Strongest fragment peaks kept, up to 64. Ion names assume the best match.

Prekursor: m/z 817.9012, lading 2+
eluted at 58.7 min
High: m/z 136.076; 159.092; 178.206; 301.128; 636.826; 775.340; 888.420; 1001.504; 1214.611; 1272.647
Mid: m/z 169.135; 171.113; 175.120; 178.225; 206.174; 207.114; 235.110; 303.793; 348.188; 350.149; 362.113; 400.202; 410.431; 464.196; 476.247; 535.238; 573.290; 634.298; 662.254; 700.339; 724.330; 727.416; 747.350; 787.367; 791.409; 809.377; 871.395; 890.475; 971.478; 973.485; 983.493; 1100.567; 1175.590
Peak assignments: 348.19 y3, 476.25 y4, 700.34 y6, 787.37 y7, 888.42 y8, 1001.50 y9, 1100.57 y10, 1214.61 y11, 235.11 b2, 535.24 b4, 634.30 b5, 871.40 y8-17, 983.49 y9-18, 207.11 a2, 809.38 parent-17(2+), 301.13 internal-WN, 350.15 internal-YW, 400.20 internal-WNV, 464.20 internal-YWN, 136.08 Imm-Y, 159.09 Imm-W
Best hit: AYWNVLTSSHQNSK
Est. probability: 99%
Modified residues: none
Theoretical neutral mass: 1633.7849 Da
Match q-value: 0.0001
Protein's organism: Macaca mulatta
Precursor neutral mass: 1633.788 Da

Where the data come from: Taxonomy: Macaca mulatta. The proteins were cleaved with trypsin. Instrument = Orbitrap Fusion Lumos; fragmentation = HCD.